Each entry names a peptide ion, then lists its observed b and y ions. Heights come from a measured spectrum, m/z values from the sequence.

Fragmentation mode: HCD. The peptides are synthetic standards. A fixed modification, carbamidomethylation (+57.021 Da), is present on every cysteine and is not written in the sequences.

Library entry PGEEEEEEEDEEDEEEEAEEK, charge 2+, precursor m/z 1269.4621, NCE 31
276.155 , 24 y2;
284.124 , 86 b3;
405.198 , 24 y3;
413.167 , 98 b4;
476.235 , 100 y4;
542.209 , 78 b5;
605.278 , 70 y5;
671.252 , 67 b6;
734.320 , 66 y6;
800.294 , 88 b7;
863.363 , 82 y7;
929.337 , 43 b8;
992.405 , 87 y8;
1058.380 , 65 b9;
1173.407 , 35 b10;
1236.475 , 27 y10;
1365.518 , 69 y11;
1480.545 , 64 y12

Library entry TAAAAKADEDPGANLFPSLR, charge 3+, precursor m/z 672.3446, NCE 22
173.092 , 25 b2;
175.119 , 4 y1;
236.648 , 5 y4(2+);
244.129 , 11 b3;
288.203 , 1 y2;
310.182 , 5 y5(2+);
315.166 , 7 b4;
366.724 , 2 y6(2+);
375.235 , 2 y3;
386.203 , 7 b5;
423.745 , 6 y7(2+);
459.264 , 2 y8(2+);
472.288 , 100 y4;
472.720 , 7 b10(2+);
514.298 , 2 b6;
521.246 , 6 b11(2+);
536.301 , 57 y10(2+);
549.757 , 36 b12(2+);
585.275 , 27 b13(2+);
593.814 , 3 y11(2+);
619.356 , 99 y5;
642.297 , 58 b14(2+);
658.336 , 12 y12(2+);
698.839 , 74 b15(2+);
700.362 , 5 b8;
732.440 , 26 y6;
751.368 , 1 y14(2+);
772.373 , 14 b16(2+);
815.415 , 2 y15(2+);
829.405 , 7 b9;
846.483 , 32 y7;
850.934 , 7 y16(2+);
886.452 , 7 y17(2+);
917.520 , 3 y8;
921.971 , 19 y18(2+);
944.432 , 41 b10;
957.489 , 2 y19(2+);
974.542 , 5 y9;
1071.595 , 3 y10;
1098.506 , 5 b12;
1169.543 , 9 b13;
1283.586 , 4 b14;
1396.670 , 2 b15

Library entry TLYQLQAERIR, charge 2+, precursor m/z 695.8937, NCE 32
175.119 , 88 y1;
215.139 , 93 b2;
288.203 , 21 y2;
378.202 , 29 b3;
386.725 , 4 y6(2+);
443.267 , 4 y7(2+);
444.304 , 45 y3;
506.261 , 25 b4;
507.296 , 27 y8(2+);
573.347 , 4 y4;
588.828 , 100 y9(2+);
619.345 , 11 b5;
644.384 , 22 y5;
645.370 , 28 y10(2+);
747.404 , 4 b6;
772.442 , 31 y6;
885.526 , 32 y7;
1013.585 , 26 y8;
1103.584 , 30 b9;
1176.648 , 25 y9;
1216.668 , 23 b10

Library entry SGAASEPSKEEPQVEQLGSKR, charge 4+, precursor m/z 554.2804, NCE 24
145.061 , 36 b2;
175.119 , 1 y1;
216.098 , 30 b3;
287.135 , 13 b4;
344.709 , 2 y6(2+);
374.167 , 2 b5;
381.216 , 10 y10(3+);
409.230 , 2 y7(2+);
447.267 , 6 y4;
458.764 , 2 y8(2+);
503.210 , 3 b6;
537.241 , 4 b11(2+);
560.352 , 4 y5;
571.304 , 75 y15(3+);
614.318 , 9 y16(3+);
635.841 , 2 y11(2+);
643.329 , 68 y17(3+);
667.008 , 97 y18(3+);
688.410 , 5 y6;
690.687 , 100 y19(3+);
700.362 , 4 y12(2+);
709.694 , 48 y20(3+);
817.453 , 3 y7;
856.452 , 12 y15(2+);
1073.475 , 2 b11

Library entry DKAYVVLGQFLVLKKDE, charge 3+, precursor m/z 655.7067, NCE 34
148.060 , 71 y1;
244.129 , 60 b2;
263.087 , 19 y2;
315.166 , 48 b3;
316.684 , 7 y5(2+);
366.219 , 19 y6(2+);
391.182 , 82 y3;
395.229 , 6 b7(2+);
422.761 , 17 y7(2+);
423.740 , 8 b8(2+);
478.230 , 24 b4;
496.295 , 17 y8(2+);
519.277 , 100 y4;
561.303 , 12 b10(2+);
577.298 , 42 b5;
588.835 , 30 y10(2+);
632.361 , 88 y5;
645.377 , 36 y11(2+);
676.366 , 65 b6;
694.911 , 36 y12(2+);
731.430 , 68 y6;
744.445 , 27 y13(2+);
789.451 , 25 b7;
825.977 , 30 y14(2+);
844.514 , 44 y7;
846.472 , 13 b8;
861.495 , 30 y15(2+);
974.531 , 30 b9;
991.582 , 35 y8;
1121.599 , 16 b10;
1176.662 , 32 y10;
1289.746 , 14 y11